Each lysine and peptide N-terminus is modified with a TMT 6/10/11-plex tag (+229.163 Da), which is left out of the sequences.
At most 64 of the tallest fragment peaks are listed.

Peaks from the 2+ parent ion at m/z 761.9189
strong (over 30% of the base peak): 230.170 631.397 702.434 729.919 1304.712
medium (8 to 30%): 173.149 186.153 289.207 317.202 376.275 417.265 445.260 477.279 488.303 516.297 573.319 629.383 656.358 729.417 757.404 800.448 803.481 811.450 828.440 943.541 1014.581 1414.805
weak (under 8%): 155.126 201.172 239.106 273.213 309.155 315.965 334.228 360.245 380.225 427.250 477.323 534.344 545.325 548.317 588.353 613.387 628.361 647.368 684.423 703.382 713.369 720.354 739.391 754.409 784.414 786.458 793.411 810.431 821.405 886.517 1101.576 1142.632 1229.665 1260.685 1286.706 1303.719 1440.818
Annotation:
376.275	y1 +K
477.323	y2 +T
534.344	y3 +G
631.397	y4 +P
702.434	y5 +A
803.481	y6 +T
317.202	b1 +S
445.260	b2 +Q
516.297	b3 +A
573.319	b4 +G
720.354	b5 +M[Oxidation]
821.405	b6 +T
613.387	y4-H2O
684.423	y5-H2O
786.458	y6-NH3
886.517	y7-CH4SO
943.541	y8-CH4SO
1014.581	y9-CH4SO
1142.632	y10-CH4SO
427.250	b2-H2O
656.358	b5-CH4SO
757.404	b6-CH4SO
828.440	b7-CH4SO
289.207	a1
417.265	a2
488.303	a3
545.325	a4
793.411	a6
729.919	prec-CH4SO^2
230.170	intact tag
Candidate: SQAGM[Oxidation]TAPGTK (prob. 0.99)
Modified residues: oxidation on M5
Calculated mass: 1521.8227 Da
Mass error: +0.4 ppm
Explained intensity: 69%
Bond coverage: 10 of 10
Measured neutral mass: 1521.823 Da
Termini: one end was not made by the enzyme

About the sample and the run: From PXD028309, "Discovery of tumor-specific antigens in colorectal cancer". Source species: Homo sapiens. Sample details: material: colon tissue (tumor and matched normal adjacent tissue); clinical group: colorectal cancer patient; extract: MHC class I immunoprecipitation (W6/32); tmt channels: normal adjacent tissue (126) and tumor (127N). Cleavage enzyme: trypsin. Which instrument? Orbitrap Exploris 480.